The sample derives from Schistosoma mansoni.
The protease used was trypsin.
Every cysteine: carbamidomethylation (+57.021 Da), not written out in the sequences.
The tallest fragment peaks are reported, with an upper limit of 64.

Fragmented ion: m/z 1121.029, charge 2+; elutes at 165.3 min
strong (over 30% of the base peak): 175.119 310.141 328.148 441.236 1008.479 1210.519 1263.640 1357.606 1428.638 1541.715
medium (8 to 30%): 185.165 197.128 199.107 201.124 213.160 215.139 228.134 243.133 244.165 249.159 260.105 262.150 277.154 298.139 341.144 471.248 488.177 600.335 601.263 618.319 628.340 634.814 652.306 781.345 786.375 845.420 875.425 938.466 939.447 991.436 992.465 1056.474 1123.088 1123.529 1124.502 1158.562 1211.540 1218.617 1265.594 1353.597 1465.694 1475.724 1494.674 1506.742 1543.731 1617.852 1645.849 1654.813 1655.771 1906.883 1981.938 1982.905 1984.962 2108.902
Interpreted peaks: y1+ 175.119; y2+ 262.150; y5+ 652.306; y6+ 781.345; y8+ 1008.479; y10+ 1210.519; y11+ 1357.606; y12+ 1428.638; y13+ 1541.715; y14+ 1654.813; y17+ 1981.938; b2+ 260.105; y8-NH3+ 991.436; internal PTE-H2O 310.141; internal PTE 328.148; internal PTEI 441.236; internal CPTE 488.177
Proposed peptide: VCPTEIIAFSDQVEEFNSR [secure]
Modifications: only the fixed ones
Molecular formula: C97H149N25O34S
Calculated monoisotopic mass: 2240.0419 Da
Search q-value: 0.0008
Cleavage: one end was not made by the enzyme
Order not fixed by the main ion series: V1-C2, P3-E5, S10-D11, Q12-V13, E15-N17